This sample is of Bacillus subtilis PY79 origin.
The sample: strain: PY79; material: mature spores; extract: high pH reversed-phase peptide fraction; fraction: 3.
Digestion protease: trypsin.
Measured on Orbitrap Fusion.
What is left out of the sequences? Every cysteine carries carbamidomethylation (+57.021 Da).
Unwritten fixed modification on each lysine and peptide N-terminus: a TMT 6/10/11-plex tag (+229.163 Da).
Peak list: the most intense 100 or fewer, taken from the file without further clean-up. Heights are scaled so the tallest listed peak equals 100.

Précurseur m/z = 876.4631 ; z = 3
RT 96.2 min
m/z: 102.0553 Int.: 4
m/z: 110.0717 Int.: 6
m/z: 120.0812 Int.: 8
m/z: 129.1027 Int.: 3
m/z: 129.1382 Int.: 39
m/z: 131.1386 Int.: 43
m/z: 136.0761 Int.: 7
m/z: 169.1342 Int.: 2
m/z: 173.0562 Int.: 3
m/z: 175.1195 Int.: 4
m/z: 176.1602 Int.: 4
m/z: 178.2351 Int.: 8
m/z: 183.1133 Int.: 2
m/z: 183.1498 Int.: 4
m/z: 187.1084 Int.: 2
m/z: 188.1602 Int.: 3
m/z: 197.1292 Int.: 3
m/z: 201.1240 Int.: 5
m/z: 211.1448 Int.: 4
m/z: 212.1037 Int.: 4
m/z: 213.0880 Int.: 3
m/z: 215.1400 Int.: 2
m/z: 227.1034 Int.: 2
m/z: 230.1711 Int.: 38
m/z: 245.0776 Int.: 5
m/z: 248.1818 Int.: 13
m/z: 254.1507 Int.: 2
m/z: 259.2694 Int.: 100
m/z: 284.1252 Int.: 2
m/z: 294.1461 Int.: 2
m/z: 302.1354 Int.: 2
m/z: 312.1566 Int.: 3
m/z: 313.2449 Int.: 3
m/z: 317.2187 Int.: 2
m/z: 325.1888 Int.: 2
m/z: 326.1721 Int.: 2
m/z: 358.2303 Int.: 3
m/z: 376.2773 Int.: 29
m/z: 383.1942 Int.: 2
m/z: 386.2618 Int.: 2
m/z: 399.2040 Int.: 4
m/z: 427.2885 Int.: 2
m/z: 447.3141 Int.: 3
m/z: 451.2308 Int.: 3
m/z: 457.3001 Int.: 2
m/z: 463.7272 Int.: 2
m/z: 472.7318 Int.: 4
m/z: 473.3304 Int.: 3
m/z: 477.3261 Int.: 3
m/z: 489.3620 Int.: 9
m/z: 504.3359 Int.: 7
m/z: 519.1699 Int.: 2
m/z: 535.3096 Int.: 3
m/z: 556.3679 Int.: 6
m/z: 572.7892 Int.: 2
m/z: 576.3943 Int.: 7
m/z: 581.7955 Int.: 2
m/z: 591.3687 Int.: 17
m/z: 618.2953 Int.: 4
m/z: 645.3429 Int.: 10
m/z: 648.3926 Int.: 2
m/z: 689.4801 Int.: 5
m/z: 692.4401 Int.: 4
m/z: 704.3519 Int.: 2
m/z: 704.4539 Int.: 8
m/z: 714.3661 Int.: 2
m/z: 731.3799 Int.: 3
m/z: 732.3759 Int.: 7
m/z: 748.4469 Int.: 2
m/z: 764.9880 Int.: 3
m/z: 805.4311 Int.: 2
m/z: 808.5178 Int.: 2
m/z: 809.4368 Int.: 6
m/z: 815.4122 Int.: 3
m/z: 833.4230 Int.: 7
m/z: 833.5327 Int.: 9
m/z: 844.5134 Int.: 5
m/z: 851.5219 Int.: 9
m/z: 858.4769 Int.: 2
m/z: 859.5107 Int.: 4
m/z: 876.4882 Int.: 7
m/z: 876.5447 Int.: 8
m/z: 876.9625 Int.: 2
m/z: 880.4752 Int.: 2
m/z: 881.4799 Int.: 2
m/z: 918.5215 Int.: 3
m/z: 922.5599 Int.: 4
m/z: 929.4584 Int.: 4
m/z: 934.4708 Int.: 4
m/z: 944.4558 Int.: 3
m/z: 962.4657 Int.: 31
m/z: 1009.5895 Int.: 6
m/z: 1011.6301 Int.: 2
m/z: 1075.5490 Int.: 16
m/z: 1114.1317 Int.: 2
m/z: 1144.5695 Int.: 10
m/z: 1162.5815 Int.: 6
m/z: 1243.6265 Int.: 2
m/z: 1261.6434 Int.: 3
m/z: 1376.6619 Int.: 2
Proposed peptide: QTGESTEISVDELSAFISKQ
Estimated confidence: high, 99%
Mods: only the fixed ones; Elemental formula: C108[13C]8H189N25[15N]2O41; Precursor error: -2.6 ppm; Explained intensity: 43%; Backbone bonds with an ion: 14 of 19; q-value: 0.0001; Source protein: Proline--tRNA ligase (proS, O31755); Species: Bacillus subtilis; Residues the ladder does not order: T2-E4, D11-L13, K19-Q20
Ions assigned:
102.0553	imm E
120.0812	imm F
129.1382	tag reporter
131.1386	tag reporter
230.1711	cleaved tag
284.1252	internal SVD-H2O
302.1354	internal SVD
358.2303	b1
504.3359	y2
591.3687	y3
645.3429	b4
704.4539	y4
714.3661	b5-H2O
732.3759	b5
805.4311	a6
815.4122	b6-H2O
833.4230	b6
851.5219	y5
922.5599	y6
934.4708	a7
944.4558	b7-H2O
962.4657	b7
1009.5895	y7
1075.5490	b8
1144.5695	b9-H2O
1162.5815	b9
1261.6434	b10